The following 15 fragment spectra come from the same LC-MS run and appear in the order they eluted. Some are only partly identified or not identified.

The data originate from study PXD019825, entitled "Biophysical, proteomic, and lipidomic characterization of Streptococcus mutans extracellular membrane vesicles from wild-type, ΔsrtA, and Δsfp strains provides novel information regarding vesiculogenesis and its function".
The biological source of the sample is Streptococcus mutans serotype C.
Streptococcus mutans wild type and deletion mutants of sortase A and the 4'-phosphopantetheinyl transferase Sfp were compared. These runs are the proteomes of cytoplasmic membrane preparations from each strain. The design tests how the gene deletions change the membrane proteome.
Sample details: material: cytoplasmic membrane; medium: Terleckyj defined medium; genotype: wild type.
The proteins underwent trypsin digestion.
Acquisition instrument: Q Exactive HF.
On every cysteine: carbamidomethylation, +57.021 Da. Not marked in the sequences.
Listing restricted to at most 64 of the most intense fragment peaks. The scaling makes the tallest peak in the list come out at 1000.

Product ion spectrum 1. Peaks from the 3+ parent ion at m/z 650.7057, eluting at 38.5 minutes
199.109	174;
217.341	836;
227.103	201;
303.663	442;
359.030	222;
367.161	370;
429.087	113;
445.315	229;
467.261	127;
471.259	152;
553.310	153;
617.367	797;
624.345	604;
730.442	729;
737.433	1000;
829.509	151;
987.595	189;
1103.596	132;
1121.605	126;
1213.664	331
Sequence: KAAPQGAIPEGTVIGDGKLK
How sure: 90%
Source protein: PTS system mannose-specific EIIAB component (IGS65_009095, A0AAX1K2V9); Residues: 150-169; Residues whose order the peaks leave open: K1-G6, P9-E10, G11-T12, G15-D16, G17-K20
Peak labels: int PE-CO 199.109, int PE 227.103, y4 445.315, int PQGAI 467.261, b6 553.310, y6 617.367, b7 624.345, y7 730.442, b8 737.433, y8 829.509, y10 987.595, b12-H2O 1103.596, b12 1121.605, y12 1213.664

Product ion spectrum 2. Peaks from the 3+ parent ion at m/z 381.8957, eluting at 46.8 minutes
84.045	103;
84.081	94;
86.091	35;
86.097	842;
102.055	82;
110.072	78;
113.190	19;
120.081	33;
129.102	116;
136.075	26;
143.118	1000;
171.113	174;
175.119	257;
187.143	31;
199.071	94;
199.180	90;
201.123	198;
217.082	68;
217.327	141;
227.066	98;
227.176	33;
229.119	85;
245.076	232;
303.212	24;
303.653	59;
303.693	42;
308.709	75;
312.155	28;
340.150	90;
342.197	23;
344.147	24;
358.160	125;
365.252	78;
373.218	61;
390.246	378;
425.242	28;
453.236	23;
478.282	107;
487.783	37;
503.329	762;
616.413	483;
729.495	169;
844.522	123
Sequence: AVEDLLLSKR
How sure: 99%
Source protein: Aldehyde-alcohol dehydrogenase (adhE, A0AAX1K2M4); Residues: 241-250; Residues whose order the peaks leave open: A1-V2
Peak labels: E-H2O immonium 84.045, K-NH3 immonium 84.081, L/I immonium 86.097, E immonium 102.055, a2 143.118, b2 171.113, y1 175.119, int LL-CO 199.180, int LS 201.123, int ED-CO 217.082, int ED-H2O 227.066, int LL 227.176, int VE 229.119, int ED 245.076, y2 303.212, y5++ 308.709, int EDL-H2O 340.150, int VED 344.147, int EDL 358.160, y6++ 365.252, y3-NH3 373.218, y3 390.246, y8-H2O++ 478.282, y4 503.329, y5 616.413, y6 729.495, y7 844.522

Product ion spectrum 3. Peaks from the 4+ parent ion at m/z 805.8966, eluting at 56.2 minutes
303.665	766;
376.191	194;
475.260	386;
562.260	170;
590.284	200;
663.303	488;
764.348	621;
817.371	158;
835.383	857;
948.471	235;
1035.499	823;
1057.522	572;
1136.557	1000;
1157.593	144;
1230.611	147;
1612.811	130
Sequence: ASSSGSNGIFATDKATIYANKTSIATTADNSR
How sure: 90%
Source protein: Adhesin (IGS65_004350, A0AAX1K4J4); Residues: 144-175; Residues whose order the peaks leave open: A1-I9, F10-I17, Y18-K21, A28-D29, N30-R32
Peak labels: y3 376.191, y5 562.260, y6 663.303, y7 764.348, y8-H2O 817.371, y8 835.383, y9 948.471, y10 1035.499, y11 1136.557, y23++ 1230.611, y15 1612.811

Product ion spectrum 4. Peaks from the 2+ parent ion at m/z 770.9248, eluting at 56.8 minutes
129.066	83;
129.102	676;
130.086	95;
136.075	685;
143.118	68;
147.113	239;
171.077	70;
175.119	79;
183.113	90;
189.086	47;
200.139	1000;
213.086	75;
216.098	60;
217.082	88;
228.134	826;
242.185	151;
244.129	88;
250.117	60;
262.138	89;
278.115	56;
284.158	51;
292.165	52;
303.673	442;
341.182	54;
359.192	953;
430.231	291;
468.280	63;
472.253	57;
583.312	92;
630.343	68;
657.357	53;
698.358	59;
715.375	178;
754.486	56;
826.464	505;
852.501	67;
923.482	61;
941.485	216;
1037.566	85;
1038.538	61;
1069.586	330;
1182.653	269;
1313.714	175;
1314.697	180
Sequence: NIMLKDPVSIAPDK
How sure: 99%
Source protein: Quaternary amine transport ATP-binding protein (IGS65_007385, A0AAX1K1G4); Residues: 257-270; Residues whose order the peaks leave open: N1-I2, M3-L4, P7-V8, S9-I10
Peak labels: y1-H2O 129.102, y1-NH3 130.086, y1 147.113, a2 200.139, int DP 213.086, b2 228.134, int LK 242.185, y2-H2O 244.129, y2 262.138, int PVS 284.158, y3-H2O 341.182, y3 359.192, y4 430.231, int PVSIA 468.280, b4 472.253, b11-NH3++ 583.312, y6 630.343, y12++ 657.357, b6-NH3 698.358, b6 715.375, y8 826.464, y9-H2O 923.482, y9 941.485, y10 1069.586, b11 1182.653, y12 1313.714

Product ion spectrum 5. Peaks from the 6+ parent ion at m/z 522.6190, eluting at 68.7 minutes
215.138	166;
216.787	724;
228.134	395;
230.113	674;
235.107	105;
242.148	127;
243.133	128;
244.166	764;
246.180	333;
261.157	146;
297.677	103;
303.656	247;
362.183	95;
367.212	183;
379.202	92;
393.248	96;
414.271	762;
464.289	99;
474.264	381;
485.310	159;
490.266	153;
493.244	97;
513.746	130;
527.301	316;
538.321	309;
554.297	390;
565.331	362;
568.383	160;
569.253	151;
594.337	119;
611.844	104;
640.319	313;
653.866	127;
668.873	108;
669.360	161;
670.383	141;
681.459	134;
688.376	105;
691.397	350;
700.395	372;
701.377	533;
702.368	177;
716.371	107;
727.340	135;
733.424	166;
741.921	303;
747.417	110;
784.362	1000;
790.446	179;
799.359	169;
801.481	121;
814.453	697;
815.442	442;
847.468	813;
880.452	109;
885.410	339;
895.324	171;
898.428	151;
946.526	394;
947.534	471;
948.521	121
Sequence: IVVMDKGHMVQQANPTELLRHPATAFVK
How sure: 90%
Source protein: Quaternary amine transport ATP-binding protein (IGS65_007385, A0AAX1K1G4); Residues: 210-237; Residues whose order the peaks leave open: I1-A13, E17-L19, R20-H21, P22-A23, V27-K28
Peak labels: y2 246.180, y7++ 367.212, y3 393.248, y4 464.289, y14+++ 527.301, y5 565.331, b6-NH3 669.360, y12++ 691.397, b19+++ 702.368, y7 733.424, y13++ 741.921, y14++ 790.446, y15++ 847.468

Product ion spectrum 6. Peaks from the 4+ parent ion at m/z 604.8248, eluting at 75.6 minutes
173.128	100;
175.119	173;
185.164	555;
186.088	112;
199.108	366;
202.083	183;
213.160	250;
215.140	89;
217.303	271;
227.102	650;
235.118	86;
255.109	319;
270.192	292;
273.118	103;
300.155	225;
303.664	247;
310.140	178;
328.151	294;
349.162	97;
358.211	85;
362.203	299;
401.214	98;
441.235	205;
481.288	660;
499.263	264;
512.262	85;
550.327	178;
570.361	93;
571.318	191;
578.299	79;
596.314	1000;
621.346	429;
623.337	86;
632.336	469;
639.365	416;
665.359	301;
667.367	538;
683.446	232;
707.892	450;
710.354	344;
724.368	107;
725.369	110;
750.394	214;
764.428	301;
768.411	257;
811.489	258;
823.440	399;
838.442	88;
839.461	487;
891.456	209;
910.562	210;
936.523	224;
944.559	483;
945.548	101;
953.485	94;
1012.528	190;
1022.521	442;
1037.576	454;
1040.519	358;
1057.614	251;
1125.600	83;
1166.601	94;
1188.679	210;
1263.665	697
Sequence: RLPNWTANSIPETLLNPHNTK
How sure: 99%
Source protein: SAM-dependent methyltransferase TehB (tehB, A0AAX1K4Z2); Residues: 15-35; Residues whose order the peaks leave open: R1-L2, P3-N4, N19-K21
Peak labels: b3-H2O++ 175.119, int AN 186.088, int PE-CO 199.108, int NS 202.083, int TL 215.140, int PE 227.102, int PH 235.118, int ANS-H2O 255.109, b2 270.192, int ANS 273.118, int PET-H2O 310.140, int PET 328.151, int NPH 349.162, y3 362.203, int IPET 441.235, b4 481.288, y4 499.263, b9-NH3++ 512.262, y5-H2O 578.299, y5 596.314, y11-H2O++ 623.337, y11++ 632.336, b5 667.367, y6 710.354, b6-H2O 750.394, b6 768.411, y7 823.440, b7 839.461, y8 936.523, b8 953.485, a9 1012.528, b9-H2O 1022.521, y9 1037.576, b9 1040.519, y10 1166.601, y11 1263.665

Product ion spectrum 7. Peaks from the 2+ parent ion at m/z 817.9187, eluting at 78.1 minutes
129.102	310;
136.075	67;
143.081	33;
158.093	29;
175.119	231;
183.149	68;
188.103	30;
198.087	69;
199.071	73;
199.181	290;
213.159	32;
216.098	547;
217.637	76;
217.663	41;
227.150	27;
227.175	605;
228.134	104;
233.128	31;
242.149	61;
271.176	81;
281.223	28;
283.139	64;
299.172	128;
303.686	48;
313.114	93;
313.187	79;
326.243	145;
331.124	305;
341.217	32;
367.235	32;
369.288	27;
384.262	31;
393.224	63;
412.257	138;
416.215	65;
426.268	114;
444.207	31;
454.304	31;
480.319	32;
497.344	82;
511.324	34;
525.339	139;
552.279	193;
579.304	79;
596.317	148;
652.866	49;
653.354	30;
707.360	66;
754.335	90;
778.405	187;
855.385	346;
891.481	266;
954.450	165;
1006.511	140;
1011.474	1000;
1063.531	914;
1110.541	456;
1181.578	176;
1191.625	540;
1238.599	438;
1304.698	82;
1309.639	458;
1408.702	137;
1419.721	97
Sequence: NTDIKGDIAQWAFR
How sure: 99%
Residues whose order the peaks leave open: N1-T2, A12-F13
Peak labels: y1-NH3 158.093, y1 175.119, a2 188.103, b2-H2O 198.087, b2-NH3 199.071, b2 216.098, b3-H2O 313.114, int IAQ 313.187, b3 331.124, y3 393.224, a4 416.215, b4 444.207, y4 579.304, y10++ 596.317, y11++ 652.866, y5 707.360, y6 778.405, y7 891.481, y8 1006.511, y9 1063.531, y10 1191.625, y11 1304.698
Looks chimeric with: LLVAGAVGVTSDTFER (2+), giving b2 227.175, b3 326.243, b5 454.304, b6 525.339, y4 552.279, y6 754.335, y7 855.385, y8 954.450, y9 1011.474, y10 1110.541, y11 1181.578, y12 1238.599, y13 1309.639, y14 1408.702

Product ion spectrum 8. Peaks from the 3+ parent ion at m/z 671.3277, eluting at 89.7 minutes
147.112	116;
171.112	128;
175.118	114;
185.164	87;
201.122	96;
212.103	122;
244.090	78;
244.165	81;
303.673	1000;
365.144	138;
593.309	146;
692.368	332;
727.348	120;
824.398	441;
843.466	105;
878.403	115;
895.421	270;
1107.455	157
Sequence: NSYIDSPNLLAPTFATCK
How sure: 90%
Source protein: Methylenetetrahydrofolate--tRNA-(uracil-5-)-methyltransferase TrmFO (trmFO, P05428); Residues: 322-339; Residues whose order the peaks leave open: N1-Y3, I4-L10, T13-C17
Peak labels: y1 147.112, b3 365.144, y6 727.348, y7 824.398, y8-NH3 878.403, y8 895.421

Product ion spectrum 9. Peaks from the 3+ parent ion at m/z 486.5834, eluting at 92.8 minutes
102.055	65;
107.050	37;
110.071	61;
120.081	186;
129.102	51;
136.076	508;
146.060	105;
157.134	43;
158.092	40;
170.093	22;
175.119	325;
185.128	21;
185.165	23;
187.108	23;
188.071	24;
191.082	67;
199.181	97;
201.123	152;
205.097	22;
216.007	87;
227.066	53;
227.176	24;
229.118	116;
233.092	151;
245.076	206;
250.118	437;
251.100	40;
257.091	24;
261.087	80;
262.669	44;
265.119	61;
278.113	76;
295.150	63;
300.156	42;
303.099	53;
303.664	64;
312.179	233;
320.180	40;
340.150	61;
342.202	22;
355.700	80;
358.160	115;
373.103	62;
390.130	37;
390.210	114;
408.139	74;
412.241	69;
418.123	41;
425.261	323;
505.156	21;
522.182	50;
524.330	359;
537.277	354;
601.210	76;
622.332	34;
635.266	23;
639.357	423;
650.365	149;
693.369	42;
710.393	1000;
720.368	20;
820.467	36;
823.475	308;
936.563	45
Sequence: NYEDLIADVIHR
How sure: 99%
Source protein: UDP-N-acetylenolpyruvoylglucosamine reductase (murB, Q8DUF8); Residues: 269-280; Residues whose order the peaks leave open: N1-Y2, E3-D4
Peak labels: E immonium 102.055, H immonium 110.071, Y immonium 136.076, int IA-CO 157.134, y1-NH3 158.092, y1 175.119, int IA 185.128, int LI-CO 199.181, int DL-CO 201.123, int ED-H2O 227.066, int LI 227.176, int DL 229.118, int ED 245.076, a2 250.118, b2-NH3 261.087, y4++ 262.669, b2 278.113, y2-NH3 295.150, int IAD 300.156, y2 312.179, y5++ 320.180, int EDL-H2O 340.150, int DLI 342.202, y6++ 355.700, int EDL 358.160, b3-NH3 390.130, int YED 408.139, y7++ 412.241, y3 425.261, b4-NH3 505.156, b4 522.182, y4 524.330, y5-NH3 622.332, b5 635.266, y5 639.357, y6-NH3 693.369, y6 710.393, y7 823.475, y8 936.563
Looks chimeric with: NMGSTFGLIFSQR (3+), giving y3 390.210, y4 537.277, y5 650.365, y7 820.467

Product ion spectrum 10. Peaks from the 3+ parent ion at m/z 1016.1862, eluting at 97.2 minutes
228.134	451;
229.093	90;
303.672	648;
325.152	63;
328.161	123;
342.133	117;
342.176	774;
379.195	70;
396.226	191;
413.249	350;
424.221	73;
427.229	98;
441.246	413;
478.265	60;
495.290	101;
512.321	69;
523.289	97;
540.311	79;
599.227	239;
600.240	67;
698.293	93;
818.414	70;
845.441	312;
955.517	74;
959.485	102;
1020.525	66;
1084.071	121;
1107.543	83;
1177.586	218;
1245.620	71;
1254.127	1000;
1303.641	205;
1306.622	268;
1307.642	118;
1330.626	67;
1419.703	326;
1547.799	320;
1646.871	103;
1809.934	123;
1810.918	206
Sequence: LNNVVPEDAADVYVKLEAFNPGSSVKDR
How sure: 90%
Source protein: Cysteine synthase (cysK, A0AAX1JZP6); Residues: 20-47; Residues whose order the peaks leave open: L1-N2, P6-V12, A18-F19, P21-R28
Peak labels: b2 228.134, int NN 229.093, b3-NH3 325.152, int NNV 328.161, b3 342.176, a4 413.249, b4-NH3 424.221, int NNVV 427.229, b4 441.246, b5-NH3 523.289, b5 540.311, int PEDAAD 599.227, y8 845.441, y9 959.485, y11 1177.586, y23-NH3++ 1245.620, y23++ 1254.127, y24++ 1303.641, y12 1306.622, y13 1419.703, y14 1547.799, y15 1646.871, y16 1809.934

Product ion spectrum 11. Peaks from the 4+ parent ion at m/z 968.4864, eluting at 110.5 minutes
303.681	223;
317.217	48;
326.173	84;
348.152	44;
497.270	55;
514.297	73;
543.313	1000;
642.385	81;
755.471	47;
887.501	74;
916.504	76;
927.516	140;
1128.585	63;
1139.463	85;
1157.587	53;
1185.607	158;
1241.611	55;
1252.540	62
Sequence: KSGLQPYLDKLGFNLVGYGCTTCIGNSGDLVPEVAK
How sure: 90%
Source protein: Aconitate hydratase A (acn, Q59938); Residues: 480-515; Residues whose order the peaks leave open: K1-Q5, P6-L8, D9-I24, N26-S27, G28-D29, P32-E33, V34-K36
Peak labels: y3 317.217, int VPE 326.173, b5-NH3 497.270, b5 514.297, y5 543.313, y6 642.385, y7 755.471, b8 887.501, y9 927.516, y11 1128.585, y12 1185.607

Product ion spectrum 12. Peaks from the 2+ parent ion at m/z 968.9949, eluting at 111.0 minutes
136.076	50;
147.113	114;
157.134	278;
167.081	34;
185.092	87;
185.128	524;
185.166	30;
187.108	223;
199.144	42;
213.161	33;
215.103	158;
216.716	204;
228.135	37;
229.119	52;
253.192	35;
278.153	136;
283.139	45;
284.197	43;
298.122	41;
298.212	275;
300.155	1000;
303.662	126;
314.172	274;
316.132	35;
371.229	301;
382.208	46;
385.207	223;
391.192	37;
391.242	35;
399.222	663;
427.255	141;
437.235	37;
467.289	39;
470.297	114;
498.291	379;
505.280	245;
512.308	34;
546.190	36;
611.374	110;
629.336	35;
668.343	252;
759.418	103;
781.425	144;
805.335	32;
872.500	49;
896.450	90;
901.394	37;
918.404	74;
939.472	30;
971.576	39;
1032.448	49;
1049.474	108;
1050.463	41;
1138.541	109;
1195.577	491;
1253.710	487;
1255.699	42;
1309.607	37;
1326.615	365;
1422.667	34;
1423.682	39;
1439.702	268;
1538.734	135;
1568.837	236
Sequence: AIDVVIMGNQDLYNIMK
How sure: 99%
Source protein: ATP-binding cassette domain-containing protein (IGS65_007565, A0AAX1K2G8); Residues: 81-97; Residues whose order the peaks leave open: A1-I2, N9-Q10
Peak labels: Y immonium 136.076, y1 147.113, a2 157.134, b2 185.128, int VI-CO 185.166, int DV-CO 187.108, int VV 199.144, int VI 213.161, int DV 215.103, int NI 228.135, int ID 229.119, y2 278.153, b3 300.155, int DVV 314.172, a4 371.229, y3 391.242, b4 399.222, int IDVV 427.255, a5 470.297, b5 498.291, y4 505.280, b6 611.374, y5 668.343, y6 781.425, y7 896.450, y9 1138.541, y10 1195.577, y11 1326.615, y12-NH3 1422.667, y12-NH3 M+1 1423.682, y12 1439.702
Looks chimeric with: LALAPSMPGQVIALELGEK (2+), giving b3 298.212, y7 759.418, y9 971.576, y12 1253.710, y15 1568.837

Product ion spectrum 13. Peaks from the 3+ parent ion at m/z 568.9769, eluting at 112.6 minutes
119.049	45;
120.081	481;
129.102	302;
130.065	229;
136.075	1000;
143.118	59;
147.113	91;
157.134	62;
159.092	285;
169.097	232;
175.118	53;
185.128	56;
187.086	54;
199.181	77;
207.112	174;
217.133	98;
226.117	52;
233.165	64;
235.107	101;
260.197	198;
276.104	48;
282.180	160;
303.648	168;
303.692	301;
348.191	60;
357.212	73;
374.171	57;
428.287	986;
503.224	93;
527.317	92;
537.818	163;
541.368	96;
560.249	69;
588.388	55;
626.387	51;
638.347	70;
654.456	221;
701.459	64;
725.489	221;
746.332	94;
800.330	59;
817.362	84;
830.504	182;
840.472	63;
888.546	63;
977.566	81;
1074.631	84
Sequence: M[Oxidation]QNLGWAYALIPAIK
How sure: 99%
Source protein: PTS mannose/fructose/sorbose transporter family subunit IID (IGS65_009085, A0AAX1K2R3); Residues: 31-45; Residues whose order the peaks leave open: M1-Q2, N3-L4, P12-A13
Peak labels: y1-H2O 129.102, Y immonium 136.075, y1 147.113, int AL-CO 157.134, W immonium 159.092, int PA 169.097, int AL 185.128, int AY-CO 207.112, int AY 235.107, y2 260.197, b2 276.104, int IPA 282.180, int YAL 348.191, y4 428.287, b4 503.224, y5 541.368, b5 560.249, y6 654.456, y7 725.489, b6 746.332, b7-NH3 800.330, b7 817.362, y8 888.546

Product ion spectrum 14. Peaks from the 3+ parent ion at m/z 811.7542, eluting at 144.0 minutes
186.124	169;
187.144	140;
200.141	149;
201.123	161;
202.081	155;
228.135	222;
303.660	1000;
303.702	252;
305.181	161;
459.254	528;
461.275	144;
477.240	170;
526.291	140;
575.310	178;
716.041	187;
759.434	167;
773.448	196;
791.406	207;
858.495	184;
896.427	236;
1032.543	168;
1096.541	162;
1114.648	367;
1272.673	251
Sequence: [Gln->pyro-Glu]-QKELIEDAQGFVYAVAINGVTGK
How sure: 60%
Other possibilities: other (40%)
Peak labels: y2-H2O 186.124, y3 305.181, y5 461.275, y6 575.310, y8 759.434, y9 858.495

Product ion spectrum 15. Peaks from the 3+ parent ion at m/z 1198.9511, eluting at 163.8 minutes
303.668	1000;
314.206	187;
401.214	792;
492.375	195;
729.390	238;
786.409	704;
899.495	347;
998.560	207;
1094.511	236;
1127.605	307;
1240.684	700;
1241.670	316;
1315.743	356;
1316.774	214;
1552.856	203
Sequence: GSVDSVQYPTYDAKFEAAIAQIIEVLGQTVPER
How sure: 90%
Source protein: Ferrous iron transport protein B (feoB, Q8DVC3); Residues: 162-194; Residues whose order the peaks leave open: G1-I19, A20-I22, Q28-V30, P31-R33
Peak labels: y3 401.214, y6 729.390, y7 786.409, y8 899.495, y9 998.560, y10 1127.605, y11 1240.684, y14 1552.856